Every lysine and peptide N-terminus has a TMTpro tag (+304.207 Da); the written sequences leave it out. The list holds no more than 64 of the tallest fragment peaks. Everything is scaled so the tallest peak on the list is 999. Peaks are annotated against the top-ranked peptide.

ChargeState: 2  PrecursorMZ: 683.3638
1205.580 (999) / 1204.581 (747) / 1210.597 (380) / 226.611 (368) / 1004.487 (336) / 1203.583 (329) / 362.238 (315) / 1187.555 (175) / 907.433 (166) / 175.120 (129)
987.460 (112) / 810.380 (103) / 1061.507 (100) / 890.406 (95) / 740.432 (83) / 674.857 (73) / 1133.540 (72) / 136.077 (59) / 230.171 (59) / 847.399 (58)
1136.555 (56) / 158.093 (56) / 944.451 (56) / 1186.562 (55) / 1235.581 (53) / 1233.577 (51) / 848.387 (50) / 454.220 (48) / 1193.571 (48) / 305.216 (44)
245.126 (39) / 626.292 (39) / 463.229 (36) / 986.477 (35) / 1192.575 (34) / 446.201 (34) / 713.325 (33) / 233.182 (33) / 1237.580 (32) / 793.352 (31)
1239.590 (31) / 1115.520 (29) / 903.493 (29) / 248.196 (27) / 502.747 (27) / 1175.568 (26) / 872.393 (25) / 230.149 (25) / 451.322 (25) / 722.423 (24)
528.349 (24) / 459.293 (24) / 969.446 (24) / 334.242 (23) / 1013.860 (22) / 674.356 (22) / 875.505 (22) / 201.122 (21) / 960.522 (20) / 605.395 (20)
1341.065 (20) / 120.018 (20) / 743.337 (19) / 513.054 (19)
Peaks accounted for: y1+ +R 175.12 | y5+ 463.23 | y6+ +Y 626.29 | y7+ +S 713.33 | y8+ +P 810.38 | y9+ +P 907.43 | y9++ 454.22 | y10+ +P 1004.49 | y10++ 502.75 | b1+ +G 362.24 | b2+ +P 459.29 | b5+ +PPS 740.43 | b6+ +Y 903.49 | b7+ +G 960.52 | y1-NH3+ 158.09 | y2-NH3+ 245.13 | y5-NH3+ 446.20 | y8-NH3+ 793.35 | y9-NH3+ 890.41 | y10-H2O+ 986.48 | y10-NH3+ 987.46 | b5-H2O+ 722.42 | a1+ 334.24 | a3+ 528.35 | a6+ 875.51 | parent-H2O++ 674.36 | immonium Y 136.08 | intact tag 305.22
Candidates: {"GPPPSYGGSSR": "99%"}
Chemical formula: C53[13C]7H93N15[15N]2O19 | Calculated monoisotopic mass: 1364.7009 Da | Error: +8.9 ppm | Backbone bonds with an ion: 8 of 10 | Order not shown by the fragments: G8-S10

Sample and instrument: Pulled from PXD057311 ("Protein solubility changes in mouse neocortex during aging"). The sample analysed here came from Mus musculus. Recorded for this sample: run type: fraction series; material: neocortex; fraction: basic pH fraction 54. Digested with trypsin. Instrument = Orbitrap Exploris 480; fragmentation = HCD.